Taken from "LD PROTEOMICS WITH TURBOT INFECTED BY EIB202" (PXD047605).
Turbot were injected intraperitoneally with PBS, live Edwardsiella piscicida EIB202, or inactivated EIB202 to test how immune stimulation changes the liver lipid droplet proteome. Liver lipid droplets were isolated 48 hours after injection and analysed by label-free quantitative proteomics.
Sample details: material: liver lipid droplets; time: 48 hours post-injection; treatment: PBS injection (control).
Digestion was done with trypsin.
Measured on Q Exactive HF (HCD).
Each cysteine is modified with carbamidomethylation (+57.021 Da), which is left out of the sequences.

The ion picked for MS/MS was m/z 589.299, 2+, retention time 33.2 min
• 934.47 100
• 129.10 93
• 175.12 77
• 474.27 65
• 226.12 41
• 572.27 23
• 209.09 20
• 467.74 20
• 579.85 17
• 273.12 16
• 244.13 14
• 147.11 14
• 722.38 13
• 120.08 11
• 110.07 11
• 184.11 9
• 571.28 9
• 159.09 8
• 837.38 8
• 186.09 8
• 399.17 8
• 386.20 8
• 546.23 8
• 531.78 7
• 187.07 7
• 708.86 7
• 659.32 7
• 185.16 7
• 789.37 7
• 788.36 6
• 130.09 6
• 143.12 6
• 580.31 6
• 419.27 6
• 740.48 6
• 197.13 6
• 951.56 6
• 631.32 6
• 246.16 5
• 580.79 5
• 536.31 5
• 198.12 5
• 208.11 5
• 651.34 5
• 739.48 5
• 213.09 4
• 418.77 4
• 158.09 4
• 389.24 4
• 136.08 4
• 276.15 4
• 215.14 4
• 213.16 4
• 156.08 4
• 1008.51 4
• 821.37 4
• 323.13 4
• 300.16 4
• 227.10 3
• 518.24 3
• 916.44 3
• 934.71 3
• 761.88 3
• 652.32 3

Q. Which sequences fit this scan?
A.
- DKPDWFLEK: 0.99

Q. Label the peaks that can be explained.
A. imm. F at 120.08, y1-H2O at 129.10, y1-NH3 at 130.09, y1 at 147.11, imm. W at 159.09, b2-H2O at 226.12, b2-NH3 at 227.10, b2 at 244.13, y2 at 276.15, y3 at 389.24, int. PDW at 399.17, y7²⁺ at 467.74, y8²⁺ at 531.78, y4 at 536.31, int. PDWF at 546.23, precursor-NH3²⁺ at 580.79, int. PDWFL at 659.32, y5 at 722.38, int. PDWFLE at 788.36, b6 at 789.37, y7-H2O at 916.44, y7 at 934.47

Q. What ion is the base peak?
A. Assignment for m/z 934.47: y7, i.e. the last 7 residues (PDWFLEK), charge 1+.

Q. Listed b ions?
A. b2 and b6.

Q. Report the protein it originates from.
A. Glutathione S-transferase omega (GSTO1, A0A8D3BF97), residues 79 to 87.